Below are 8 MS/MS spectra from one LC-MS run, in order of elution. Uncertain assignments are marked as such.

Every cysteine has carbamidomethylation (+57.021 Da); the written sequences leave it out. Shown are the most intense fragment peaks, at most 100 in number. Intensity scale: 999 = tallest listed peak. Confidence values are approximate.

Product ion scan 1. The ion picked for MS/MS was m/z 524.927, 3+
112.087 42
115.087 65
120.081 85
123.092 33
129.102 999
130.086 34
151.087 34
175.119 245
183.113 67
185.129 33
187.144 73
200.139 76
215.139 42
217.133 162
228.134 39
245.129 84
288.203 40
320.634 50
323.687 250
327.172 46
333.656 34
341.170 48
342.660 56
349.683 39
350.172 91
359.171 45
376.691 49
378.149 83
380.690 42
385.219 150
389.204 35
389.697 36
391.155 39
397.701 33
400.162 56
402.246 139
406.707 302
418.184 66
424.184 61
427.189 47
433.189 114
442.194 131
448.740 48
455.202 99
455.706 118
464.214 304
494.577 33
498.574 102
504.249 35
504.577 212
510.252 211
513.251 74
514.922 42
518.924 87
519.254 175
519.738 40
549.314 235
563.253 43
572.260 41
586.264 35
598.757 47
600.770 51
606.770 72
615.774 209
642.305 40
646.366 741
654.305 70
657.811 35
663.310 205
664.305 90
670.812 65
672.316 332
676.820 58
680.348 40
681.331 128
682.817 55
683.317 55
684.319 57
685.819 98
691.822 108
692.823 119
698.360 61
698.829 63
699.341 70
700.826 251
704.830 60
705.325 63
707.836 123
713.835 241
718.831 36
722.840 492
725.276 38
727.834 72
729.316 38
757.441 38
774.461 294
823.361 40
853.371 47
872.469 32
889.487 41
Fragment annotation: 112.087 is imm. R-17, 120.081 is imm. F, 175.119 is y(1), 187.144 is int. TI-28, 200.139 is int. NL-28, 215.139 is int. TI, 217.133 is int. PF-28, 228.134 is int. NL, 245.129 is int. PF, 288.203 is y(2), 323.687 is y(5)^2, 359.171 is int. PFN, 385.219 is y(3)-17, 389.204 is int. TISS, 391.155 is b(7)-18^2, 400.162 is b(7)^2, 402.246 is y(3), 455.202 is b(8)-18^2, 518.924 is precursor-18^3, 519.254 is precursor-17^3, 519.738 is y(8)-18^2, 549.314 is y(4), 563.253 is y(9)-18^2, 572.260 is y(9)^2, 586.264 is b(10)^2, 606.770 is y(10)-18^2, 615.774 is y(10)^2, 646.366 is y(5), 663.310 is y(11)-18^2, 672.316 is y(11)^2, 713.835 is y(12)-18^2, 722.840 is y(12)^2, 757.441 is y(6)-17, 774.461 is y(6), 872.469 is y(7)-17, 889.487 is y(7)
Putative peptide: KTISSEDKPFNLR plus a calcium ion in place of two protons (+37.947 Da), site not determined [90%]

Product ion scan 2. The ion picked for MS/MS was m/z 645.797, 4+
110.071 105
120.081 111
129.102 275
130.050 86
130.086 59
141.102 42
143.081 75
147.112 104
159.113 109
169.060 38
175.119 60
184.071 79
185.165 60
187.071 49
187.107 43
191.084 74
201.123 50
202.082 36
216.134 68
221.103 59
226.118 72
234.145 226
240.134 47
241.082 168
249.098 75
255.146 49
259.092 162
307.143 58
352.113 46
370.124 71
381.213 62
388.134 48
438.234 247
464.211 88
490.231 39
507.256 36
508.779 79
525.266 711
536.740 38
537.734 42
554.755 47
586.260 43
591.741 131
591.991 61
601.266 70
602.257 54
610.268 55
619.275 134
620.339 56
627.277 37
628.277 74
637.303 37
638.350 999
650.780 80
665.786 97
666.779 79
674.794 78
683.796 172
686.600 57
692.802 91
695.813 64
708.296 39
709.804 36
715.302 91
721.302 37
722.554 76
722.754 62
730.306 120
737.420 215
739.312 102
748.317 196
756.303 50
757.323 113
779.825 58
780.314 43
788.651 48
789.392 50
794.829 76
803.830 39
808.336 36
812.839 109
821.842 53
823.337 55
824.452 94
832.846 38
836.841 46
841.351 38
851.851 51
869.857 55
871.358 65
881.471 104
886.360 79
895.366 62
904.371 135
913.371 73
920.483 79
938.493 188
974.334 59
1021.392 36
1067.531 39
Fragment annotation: no assignments
Putative peptide: unidentified

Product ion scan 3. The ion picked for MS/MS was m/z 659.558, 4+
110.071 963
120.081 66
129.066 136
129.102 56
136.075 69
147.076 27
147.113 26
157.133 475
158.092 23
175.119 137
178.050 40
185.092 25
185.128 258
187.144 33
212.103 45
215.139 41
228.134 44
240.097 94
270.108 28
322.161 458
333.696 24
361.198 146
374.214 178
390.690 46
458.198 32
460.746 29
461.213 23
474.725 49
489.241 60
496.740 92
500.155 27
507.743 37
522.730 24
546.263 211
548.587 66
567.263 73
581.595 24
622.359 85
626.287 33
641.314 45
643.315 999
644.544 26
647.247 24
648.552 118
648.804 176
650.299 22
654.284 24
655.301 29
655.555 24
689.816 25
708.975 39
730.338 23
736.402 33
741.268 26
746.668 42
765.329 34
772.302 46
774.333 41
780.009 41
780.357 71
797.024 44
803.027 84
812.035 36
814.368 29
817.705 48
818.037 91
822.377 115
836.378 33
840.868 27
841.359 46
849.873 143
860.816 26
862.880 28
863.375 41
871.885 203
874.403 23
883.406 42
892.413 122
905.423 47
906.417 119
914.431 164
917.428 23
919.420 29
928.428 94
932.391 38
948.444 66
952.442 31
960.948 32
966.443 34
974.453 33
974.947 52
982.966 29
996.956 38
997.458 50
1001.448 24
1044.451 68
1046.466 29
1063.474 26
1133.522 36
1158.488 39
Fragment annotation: 110.071 is imm. H, 136.075 is imm. Y, 157.133 is a(2), 158.092 is y(1)-17, 175.119 is y(1), 185.128 is b(2), 187.144 is int. LT-28, 215.139 is int. LT, 228.134 is int. NL, 270.108 is int. PGD, 322.161 is y(6)^2, 374.214 is y(3), 390.690 is y(7)^2, 489.241 is y(4), 546.263 is y(5), 548.587 is y(14)^3, 626.287 is y(6)-17, 643.315 is y(6), 655.301 is precursor-17^4, 655.555 is precursor-17^4+i, 689.816 is b(12)^2, 780.009 is y(20)^3, 817.705 is y(21)^3, 818.037 is y(21)^3+i, 822.377 is y(14)^2, 862.880 is b(15)-18^2, 863.375 is b(15)-17^2, 871.885 is b(15)^2, 919.420 is b(16)-18^2, 928.428 is b(16)^2, 974.453 is b(9)-18, 996.956 is b(17)^2, 997.458 is b(17)^2+i
Putative peptide: AILTLVNNDDRDSYNLHPGDAQR + a calcium ion in place of two protons (+37.947 Da) (site open) [90%]

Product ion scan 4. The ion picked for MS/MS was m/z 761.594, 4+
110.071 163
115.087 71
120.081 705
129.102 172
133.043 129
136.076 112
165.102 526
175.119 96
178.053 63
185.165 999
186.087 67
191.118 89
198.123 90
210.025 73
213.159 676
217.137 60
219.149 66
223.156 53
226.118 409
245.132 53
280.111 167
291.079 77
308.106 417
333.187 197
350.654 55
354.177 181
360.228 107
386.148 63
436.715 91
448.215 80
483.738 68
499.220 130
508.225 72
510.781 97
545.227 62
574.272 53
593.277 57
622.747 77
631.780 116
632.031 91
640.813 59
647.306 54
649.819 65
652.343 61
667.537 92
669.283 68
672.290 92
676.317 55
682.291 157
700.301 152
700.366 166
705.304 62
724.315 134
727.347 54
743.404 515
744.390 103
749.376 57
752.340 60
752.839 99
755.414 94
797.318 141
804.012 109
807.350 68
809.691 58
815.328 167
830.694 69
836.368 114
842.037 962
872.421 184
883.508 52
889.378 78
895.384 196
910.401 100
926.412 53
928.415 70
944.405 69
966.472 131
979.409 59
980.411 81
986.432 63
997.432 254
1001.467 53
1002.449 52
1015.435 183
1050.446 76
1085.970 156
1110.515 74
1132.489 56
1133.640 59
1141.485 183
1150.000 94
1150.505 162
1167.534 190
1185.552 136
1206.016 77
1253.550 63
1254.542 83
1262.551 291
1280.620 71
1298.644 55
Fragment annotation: no assignments
Putative peptide: unknown

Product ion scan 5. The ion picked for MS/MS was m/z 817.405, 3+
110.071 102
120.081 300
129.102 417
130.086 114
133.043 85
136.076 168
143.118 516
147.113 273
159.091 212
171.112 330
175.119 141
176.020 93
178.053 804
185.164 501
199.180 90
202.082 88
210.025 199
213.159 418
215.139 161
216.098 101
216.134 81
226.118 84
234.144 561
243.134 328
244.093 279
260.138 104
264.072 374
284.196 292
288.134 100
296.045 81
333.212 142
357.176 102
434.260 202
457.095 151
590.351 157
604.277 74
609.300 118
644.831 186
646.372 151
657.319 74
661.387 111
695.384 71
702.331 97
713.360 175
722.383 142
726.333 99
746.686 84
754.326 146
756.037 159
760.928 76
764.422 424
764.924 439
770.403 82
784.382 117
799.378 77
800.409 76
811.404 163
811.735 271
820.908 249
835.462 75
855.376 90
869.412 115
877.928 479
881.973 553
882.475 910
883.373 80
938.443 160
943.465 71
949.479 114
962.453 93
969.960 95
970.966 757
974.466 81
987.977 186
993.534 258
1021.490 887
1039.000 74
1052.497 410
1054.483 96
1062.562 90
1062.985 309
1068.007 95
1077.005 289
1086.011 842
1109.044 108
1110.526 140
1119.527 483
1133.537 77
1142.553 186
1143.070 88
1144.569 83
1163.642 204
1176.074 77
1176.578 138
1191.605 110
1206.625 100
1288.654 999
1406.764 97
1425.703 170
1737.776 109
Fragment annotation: 129.102 is y(1)-18, 130.086 is y(1)-17, 147.113 is y(1), 185.164 is a(2), 213.159 is b(2), 216.134 is y(2)-18, 234.144 is y(2), 284.196 is int. LLG, 746.686 is y(19)^3, 770.403 is b(7), 784.382 is y(20)^3, 811.404 is precursor-18^3, 811.735 is precursor-17^3, 938.443 is b(16)^2, 969.960 is y(16)^2, 987.977 is b(17)^2, 1052.497 is b(18)^2, 1054.483 is y(18)-17^2, 1062.985 is y(18)^2, 1109.044 is b(19)^2, 1110.526 is y(19)-18^2, 1119.527 is y(19)^2, 1176.074 is y(20)^2, 1176.578 is y(20)^2+i
Putative peptide: VLLGEEEEQRQQEGVIVELSK with a calcium ion in place of two protons (+37.947 Da) (unlocalised) [90%]

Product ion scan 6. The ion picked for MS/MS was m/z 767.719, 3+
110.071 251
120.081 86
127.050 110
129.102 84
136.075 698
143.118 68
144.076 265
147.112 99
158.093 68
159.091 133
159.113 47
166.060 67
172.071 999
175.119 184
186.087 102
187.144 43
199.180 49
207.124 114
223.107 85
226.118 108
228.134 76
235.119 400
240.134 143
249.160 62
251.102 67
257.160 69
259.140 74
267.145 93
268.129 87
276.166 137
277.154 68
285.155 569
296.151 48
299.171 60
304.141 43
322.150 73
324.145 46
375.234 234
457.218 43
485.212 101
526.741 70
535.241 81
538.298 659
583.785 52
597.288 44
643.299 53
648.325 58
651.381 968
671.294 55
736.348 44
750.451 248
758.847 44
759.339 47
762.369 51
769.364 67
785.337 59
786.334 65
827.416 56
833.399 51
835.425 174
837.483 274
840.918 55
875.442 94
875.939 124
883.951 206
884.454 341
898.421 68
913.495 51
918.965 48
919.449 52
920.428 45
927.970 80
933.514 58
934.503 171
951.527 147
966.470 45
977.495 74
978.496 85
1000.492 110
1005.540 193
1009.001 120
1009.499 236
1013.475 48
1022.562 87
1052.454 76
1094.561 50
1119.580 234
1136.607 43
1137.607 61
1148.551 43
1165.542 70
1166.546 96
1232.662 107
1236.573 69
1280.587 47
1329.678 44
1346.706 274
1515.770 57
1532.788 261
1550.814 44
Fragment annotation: no assignments
Putative peptide: unidentified

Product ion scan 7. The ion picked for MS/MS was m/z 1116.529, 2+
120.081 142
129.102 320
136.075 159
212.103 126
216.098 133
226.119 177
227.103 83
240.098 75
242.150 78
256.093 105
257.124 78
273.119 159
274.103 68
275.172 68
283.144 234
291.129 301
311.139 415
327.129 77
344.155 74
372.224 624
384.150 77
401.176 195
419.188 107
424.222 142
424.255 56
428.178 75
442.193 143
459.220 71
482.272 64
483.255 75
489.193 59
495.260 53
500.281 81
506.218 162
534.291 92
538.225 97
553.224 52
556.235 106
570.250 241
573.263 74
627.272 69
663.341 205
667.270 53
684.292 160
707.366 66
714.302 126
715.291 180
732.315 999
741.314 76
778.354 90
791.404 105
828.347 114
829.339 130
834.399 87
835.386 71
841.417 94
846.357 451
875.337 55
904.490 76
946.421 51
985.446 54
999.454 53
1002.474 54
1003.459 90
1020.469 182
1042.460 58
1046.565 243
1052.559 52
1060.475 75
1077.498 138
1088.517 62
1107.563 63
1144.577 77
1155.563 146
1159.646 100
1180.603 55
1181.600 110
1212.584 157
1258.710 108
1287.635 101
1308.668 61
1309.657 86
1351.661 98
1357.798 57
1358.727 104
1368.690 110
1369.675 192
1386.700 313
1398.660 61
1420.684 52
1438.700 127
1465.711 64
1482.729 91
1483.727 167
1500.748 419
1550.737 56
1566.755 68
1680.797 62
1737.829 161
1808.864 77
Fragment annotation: 120.081 is imm. F, 129.102 is y(1)-18, 136.075 is imm. Y, 242.150 is int. LAG, 275.172 is y(2), 283.144 is a(2), 311.139 is b(2), 372.224 is y(3), 424.222 is b(3), 482.272 is y(4)-18, 483.255 is y(4)-17, 495.260 is b(4), 500.281 is y(4), 663.341 is y(5), 791.404 is y(6), 904.490 is y(7), 1180.603 is y(9), 1309.657 is y(10), 1420.684 is y(11)-18, 1438.700 is y(11), 1566.755 is y(12), 1680.797 is y(13), 1737.829 is y(14), 1808.864 is y(15)
Putative peptide: FYLAGNQEQ[Deamidated]EFLQYQPQK [80%]; or FYLAGNQ[Deamidated]EQEFLQYQPQK [10%]
Localization is not certain.

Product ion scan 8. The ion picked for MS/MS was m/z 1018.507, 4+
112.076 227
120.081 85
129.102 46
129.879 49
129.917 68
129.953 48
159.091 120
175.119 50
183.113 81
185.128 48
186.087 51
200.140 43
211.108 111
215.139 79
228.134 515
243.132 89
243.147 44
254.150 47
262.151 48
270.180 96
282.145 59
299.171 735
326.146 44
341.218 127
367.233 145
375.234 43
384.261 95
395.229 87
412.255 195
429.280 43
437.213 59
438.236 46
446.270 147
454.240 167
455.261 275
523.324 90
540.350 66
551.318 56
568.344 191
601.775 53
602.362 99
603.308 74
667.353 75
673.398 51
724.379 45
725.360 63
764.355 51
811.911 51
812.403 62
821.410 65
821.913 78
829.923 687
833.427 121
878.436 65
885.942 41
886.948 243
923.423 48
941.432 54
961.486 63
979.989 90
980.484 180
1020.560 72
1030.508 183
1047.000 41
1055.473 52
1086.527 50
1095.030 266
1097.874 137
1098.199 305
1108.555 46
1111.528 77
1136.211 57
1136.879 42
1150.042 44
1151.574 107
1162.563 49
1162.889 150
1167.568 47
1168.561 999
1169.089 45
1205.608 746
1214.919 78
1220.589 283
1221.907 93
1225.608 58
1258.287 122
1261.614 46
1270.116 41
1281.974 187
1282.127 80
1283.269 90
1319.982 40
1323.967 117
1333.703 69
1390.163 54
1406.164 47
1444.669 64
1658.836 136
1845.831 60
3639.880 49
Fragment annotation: 120.081 is imm. F, 159.091 is imm. W, 175.119 is y(1), 185.128 is int. AL, 186.087 is int. NA, 200.140 is a(2), 211.108 is b(2)-17, 215.139 is int. IE-28, 228.134 is b(2), 243.132 is int. IE, 243.147 is int. NK, 254.150 is int. K[Formyl]P, 262.151 is y(2), 270.180 is int. LK[Formyl], 282.145 is b(3)-17, 299.171 is b(3), 326.146 is int. NPN, 341.218 is int. ALK[Formyl], 367.233 is int. LK[Formyl]P, 375.234 is y(3), 384.261 is a(4), 395.229 is b(4)-17, 412.255 is b(4), 446.270 is y(4), 454.240 is int. PNNK, 455.261 is int. NALK[Formyl], 540.350 is a(5), 551.318 is b(5)-17, 568.344 is b(5), 602.362 is y(6), 603.308 is y(11)^2, 667.353 is y(12)^2, 673.398 is y(7), 724.379 is y(13)^2, 725.360 is int. PDNRIE, 811.911 is b(15)^2, 821.410 is y(15)-17^2, 821.913 is y(15)-17^2+i, 829.923 is y(15)^2, 833.427 is y(8), 878.436 is y(16)-17^2, 886.948 is y(16)^2, 961.486 is y(9), 979.989 is y(17)^2, 980.484 is y(17)^2+i, 1030.508 is y(18)^2, 1095.030 is y(19)^2, 1097.874 is y(29)^3, 1098.199 is y(29)^3+i, 1108.555 is y(10), 1136.211 is y(30)^3, 1151.574 is y(20)^2, 1168.561 is y(31)^3, 1205.608 is y(11), 1220.589 is y(32)^3, 1258.287 is y(33)^3, 1281.974 is y(34)^3, 1282.127 is y(23)^2, 1319.982 is y(35)^3, 1333.703 is y(12), 1390.163 is y(25)^2, 1658.836 is y(15)
Putative peptide: LNALK[Formyl]PDNRIESEGGFIETWNPNNKPFQCAGVALSR [90%]

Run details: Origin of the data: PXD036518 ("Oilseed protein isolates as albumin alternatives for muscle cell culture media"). The study tests bulk oilseed protein isolates from rapeseed, cottonseed and soybean as cheap replacements for recombinant albumin in serum-free media for bovine muscle stem cells. The isolates were characterized by shotgun proteomics to relate their protein composition to their function in culture. Digestion: trypsin. Measured on Orbitrap Exploris 480 (HCD).